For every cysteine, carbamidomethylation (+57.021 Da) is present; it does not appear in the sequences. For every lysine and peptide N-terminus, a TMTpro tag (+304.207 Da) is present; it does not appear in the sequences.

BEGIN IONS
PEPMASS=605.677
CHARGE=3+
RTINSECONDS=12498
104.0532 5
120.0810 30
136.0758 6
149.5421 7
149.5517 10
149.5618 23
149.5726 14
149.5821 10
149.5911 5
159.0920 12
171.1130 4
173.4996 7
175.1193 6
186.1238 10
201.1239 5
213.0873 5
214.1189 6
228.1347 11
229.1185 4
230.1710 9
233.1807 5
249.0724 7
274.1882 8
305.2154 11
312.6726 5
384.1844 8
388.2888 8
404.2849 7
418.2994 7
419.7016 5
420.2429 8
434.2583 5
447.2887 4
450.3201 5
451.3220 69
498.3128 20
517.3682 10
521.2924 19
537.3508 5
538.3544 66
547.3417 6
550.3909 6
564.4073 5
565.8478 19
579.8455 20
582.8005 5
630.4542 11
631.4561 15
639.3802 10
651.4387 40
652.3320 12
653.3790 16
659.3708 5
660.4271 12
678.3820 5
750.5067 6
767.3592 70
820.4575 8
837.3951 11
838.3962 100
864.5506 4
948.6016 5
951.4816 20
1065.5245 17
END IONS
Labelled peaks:
104.0532,imm(M)
186.1238,internal NV-CO
201.1239,internal LS
214.1189,internal NV
228.1347,internal IN
305.2154,cleaved tag
420.2429,b1
451.3220,y1
521.2924,b2
538.3544,y2
651.4387,y3
652.3320,b3
750.5067,y4
767.3592,b4
838.3962,b5
864.5506,y5
951.4816,b6
1065.5245,b7
Match: DTMDAINVLSK
How sure: almost certain
Modified residues: only the fixed ones
Elemental formula: C66[13C]14H137N15[15N]4O25S
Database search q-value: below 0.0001
Species: Mus musculus
Measured neutral mass: 1814.009 Da

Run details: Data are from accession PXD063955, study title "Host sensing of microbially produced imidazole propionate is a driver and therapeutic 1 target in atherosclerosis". The sample comes from Mus musculus. The proteins had been digested by trypsin. Instrument used: Orbitrap Fusion. Fragmentation used: HCD.